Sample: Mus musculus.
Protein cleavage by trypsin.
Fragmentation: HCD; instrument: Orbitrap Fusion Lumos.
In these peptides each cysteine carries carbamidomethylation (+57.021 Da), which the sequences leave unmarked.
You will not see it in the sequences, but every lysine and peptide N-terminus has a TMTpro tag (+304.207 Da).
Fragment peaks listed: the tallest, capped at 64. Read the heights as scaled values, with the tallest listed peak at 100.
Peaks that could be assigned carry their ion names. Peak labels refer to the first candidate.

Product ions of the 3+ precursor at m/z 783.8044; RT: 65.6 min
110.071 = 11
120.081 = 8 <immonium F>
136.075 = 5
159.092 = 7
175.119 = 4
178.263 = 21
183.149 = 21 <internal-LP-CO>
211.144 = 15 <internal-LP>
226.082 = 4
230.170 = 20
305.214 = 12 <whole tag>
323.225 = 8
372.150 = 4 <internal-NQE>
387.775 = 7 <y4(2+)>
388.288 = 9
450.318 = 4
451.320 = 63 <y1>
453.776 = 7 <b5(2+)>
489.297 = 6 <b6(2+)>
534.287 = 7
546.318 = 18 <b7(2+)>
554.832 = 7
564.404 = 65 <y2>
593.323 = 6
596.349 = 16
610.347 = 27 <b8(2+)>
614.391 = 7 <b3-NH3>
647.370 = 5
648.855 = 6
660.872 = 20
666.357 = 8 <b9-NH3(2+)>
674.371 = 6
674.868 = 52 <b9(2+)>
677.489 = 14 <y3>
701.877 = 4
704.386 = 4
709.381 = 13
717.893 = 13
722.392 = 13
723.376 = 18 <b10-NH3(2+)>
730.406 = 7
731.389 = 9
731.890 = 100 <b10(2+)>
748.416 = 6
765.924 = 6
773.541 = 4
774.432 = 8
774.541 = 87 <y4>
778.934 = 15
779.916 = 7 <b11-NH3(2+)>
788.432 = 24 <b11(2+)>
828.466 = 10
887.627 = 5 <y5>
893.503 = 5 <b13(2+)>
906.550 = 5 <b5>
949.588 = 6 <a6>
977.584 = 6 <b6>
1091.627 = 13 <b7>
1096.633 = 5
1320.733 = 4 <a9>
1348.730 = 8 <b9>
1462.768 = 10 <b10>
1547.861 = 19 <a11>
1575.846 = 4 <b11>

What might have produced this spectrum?
* RAVFQANQENLPILK - 99%

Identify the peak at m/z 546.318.
m/z 546.318: b7(2+), the first 7 residues (RAVFQAN), charge 2+.

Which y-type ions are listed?
y1, y2, y3, y4 and y5.